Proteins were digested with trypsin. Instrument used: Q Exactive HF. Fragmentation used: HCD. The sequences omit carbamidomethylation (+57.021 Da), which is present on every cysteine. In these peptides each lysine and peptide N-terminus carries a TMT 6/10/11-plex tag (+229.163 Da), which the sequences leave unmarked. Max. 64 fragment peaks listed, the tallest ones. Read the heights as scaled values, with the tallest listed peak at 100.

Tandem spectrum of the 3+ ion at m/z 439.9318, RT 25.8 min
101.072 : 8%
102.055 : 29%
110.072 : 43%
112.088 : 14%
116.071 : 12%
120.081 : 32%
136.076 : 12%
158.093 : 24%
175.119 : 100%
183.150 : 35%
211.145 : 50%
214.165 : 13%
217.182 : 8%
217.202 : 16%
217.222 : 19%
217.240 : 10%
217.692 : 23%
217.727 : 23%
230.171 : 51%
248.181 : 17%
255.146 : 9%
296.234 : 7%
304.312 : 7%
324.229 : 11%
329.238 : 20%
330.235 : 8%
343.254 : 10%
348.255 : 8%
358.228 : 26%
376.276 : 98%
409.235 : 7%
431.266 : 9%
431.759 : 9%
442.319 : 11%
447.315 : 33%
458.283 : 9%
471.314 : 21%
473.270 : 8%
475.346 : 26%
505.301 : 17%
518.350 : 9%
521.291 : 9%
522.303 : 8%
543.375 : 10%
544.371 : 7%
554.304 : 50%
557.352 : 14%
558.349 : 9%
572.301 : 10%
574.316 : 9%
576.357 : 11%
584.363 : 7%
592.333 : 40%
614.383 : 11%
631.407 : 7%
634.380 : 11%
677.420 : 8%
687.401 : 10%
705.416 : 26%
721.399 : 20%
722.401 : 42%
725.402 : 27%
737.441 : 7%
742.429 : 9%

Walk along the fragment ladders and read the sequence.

The precursor sits at m/z 439.9318 with charge 3+, so the neutral mass is 1316.774 Da.

Reading the y ions from the C-terminus, with water plus a proton (19.018) as the start:
y1 376.276: +357.258 = K(+229.16)
y2 447.315: +71.039 = A
y3 576.357: +129.042 = E
From the last y ion up to MH+: 741.42 = an open gap

The b ladder begins at 1.007 (a proton) and is read from the N-terminus:
b1 329.238: +328.231 = V with the terminal +229.16
b2 442.319: +113.081 = L/I
b3 557.352: +115.033 = D
b4 614.383: +57.031 = G
b5 742.429: +128.046 = Q
From the last b ion to the whole peptide (MH+, less water): 557.34 = an open gap

Matched peptide: VLDGQEAK. Calculated mass: 1316.771 Da. The steps do not tell L from I, so the letters chosen there are not shown by the ladders.

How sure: confident, 99%
Annotation:
376.276 → y1
447.315 → y2
576.357 → y3
329.238 → b1
442.319 → b2
557.352 → b3
614.383 → b4
742.429 → b5
558.349 → y3-H2O
725.402 → b5-NH3
101.072 → Imm-Q
102.055 → Imm-E
230.171 → cleaved tag